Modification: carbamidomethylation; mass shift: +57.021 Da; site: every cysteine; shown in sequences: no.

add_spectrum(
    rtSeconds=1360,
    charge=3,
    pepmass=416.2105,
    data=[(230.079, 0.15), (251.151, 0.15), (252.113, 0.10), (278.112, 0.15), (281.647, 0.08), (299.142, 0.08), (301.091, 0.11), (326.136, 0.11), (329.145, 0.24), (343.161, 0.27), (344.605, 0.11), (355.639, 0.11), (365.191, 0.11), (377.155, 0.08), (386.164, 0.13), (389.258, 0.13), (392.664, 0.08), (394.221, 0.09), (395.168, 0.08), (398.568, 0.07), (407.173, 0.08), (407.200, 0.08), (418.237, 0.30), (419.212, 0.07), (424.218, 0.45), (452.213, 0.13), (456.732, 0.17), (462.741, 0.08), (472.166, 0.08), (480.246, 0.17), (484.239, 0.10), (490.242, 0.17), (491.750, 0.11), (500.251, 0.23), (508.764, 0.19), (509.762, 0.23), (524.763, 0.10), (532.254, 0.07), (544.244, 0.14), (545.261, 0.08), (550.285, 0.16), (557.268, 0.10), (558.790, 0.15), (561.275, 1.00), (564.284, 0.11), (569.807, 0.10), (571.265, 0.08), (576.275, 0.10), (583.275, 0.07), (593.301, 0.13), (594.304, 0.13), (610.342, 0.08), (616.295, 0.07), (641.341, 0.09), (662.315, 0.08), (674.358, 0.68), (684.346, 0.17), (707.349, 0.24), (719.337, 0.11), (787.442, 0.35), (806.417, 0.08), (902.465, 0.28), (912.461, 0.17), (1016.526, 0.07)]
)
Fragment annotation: 424.218 -> y(3) +NYK; 561.275 -> y(4) +H; 674.358 -> y(5) +I; 787.442 -> y(6) +L; 394.221 -> y(6)^2; 902.465 -> y(7) +D; 1016.526 -> y(8) +N; 508.764 -> y(8)^2; 544.244 -> y(4)-NH3; 500.251 -> y(8)-NH3^2; 329.145 -> int. VND; 343.161 -> int. NDL; 365.191 -> int. IHN
Best match: MVNDLIHNYK
Posterior probability: 0.99
PTMs: none
Molecular formula: C55H87N15O16S
Calculated monoisotopic mass: 1245.6176 Da
Mass error: -6.3 ppm
Matched intensity: 41%
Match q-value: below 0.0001
Neutral mass: 1245.610 Da
Order not fixed by the main ion series: M1-V2, N8-K10

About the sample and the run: The sample derives from Flavobacterium sp. F52. Sample details: strain: DSM2064 (UW101); material: whole cells; medium: minimal A medium with glucose. Digestion enzyme: trypsin. Measurements were performed with Orbitrap Fusion as the instrument.